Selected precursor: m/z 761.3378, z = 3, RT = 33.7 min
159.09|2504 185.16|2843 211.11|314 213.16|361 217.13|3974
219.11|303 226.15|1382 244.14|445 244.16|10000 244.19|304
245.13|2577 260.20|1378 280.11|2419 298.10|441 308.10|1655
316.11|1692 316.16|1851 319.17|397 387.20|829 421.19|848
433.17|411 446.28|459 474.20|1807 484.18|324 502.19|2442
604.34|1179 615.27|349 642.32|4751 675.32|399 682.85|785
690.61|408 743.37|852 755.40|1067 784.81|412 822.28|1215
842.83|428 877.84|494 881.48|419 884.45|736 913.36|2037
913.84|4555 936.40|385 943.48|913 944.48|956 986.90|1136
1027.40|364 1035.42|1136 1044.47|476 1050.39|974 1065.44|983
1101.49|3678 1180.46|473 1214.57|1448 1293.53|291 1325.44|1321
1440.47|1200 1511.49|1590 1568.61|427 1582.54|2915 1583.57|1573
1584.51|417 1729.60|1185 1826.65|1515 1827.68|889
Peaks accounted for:
244.16: y2+
675.32: y5+
936.40: y7+
1065.44: y8+
1180.46: y9+
1568.61: y12+
784.81: y12++
877.84: y14++
913.36: y15++
986.90: y16++
1035.42: y17++
690.61: y17+++
213.16: b2+
226.15: y2-H2O+
185.16: a2+
316.16: internal-PFA
387.20: internal-PFAA
Likeliest peptide: VIPFAADC[+57.0215]DLDEC[+57.0215]TC[+57.0215]RDPK (very strong)
Mods: carbamidomethylation on C8, carbamidomethylation on C13 and carbamidomethylation on C15; Formula: C94H148N26O34S3; Precursor mass error: +4.5 ppm; Explained intensity: 29%; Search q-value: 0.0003; Source protein: Pappalysin-2 (PAPPA2, Q9BXP8); Residues: 1768-1786; Protein's organism: Homo sapiens; Measured neutral mass: 2280.992 Da; Residues whose order the peaks leave open: V1-I2, A6-D7, C8-L10, C13-T14, C15-D17, P18-K19
Another precursor seems to contribute: C[+57.0215]FLGC[+57.0215]ELPPEGSR/2 at m/z 761.35, with b2+ 308.10, y3+ 319.17, b3+ 421.19, y6+ 642.32, y7+ 755.40, y8+ 884.45, y9+ 1044.47, y10+ 1101.49, y11+ 1214.57

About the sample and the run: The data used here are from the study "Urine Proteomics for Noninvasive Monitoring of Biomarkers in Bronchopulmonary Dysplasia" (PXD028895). Species of origin: Homo sapiens. Sample details: material: urine; time: within 72 hours of birth; extract: MStern Blotting tryptic digest. Digestion enzyme: trypsin. Instrument used: Q Exactive. Fragmentation used: HCD.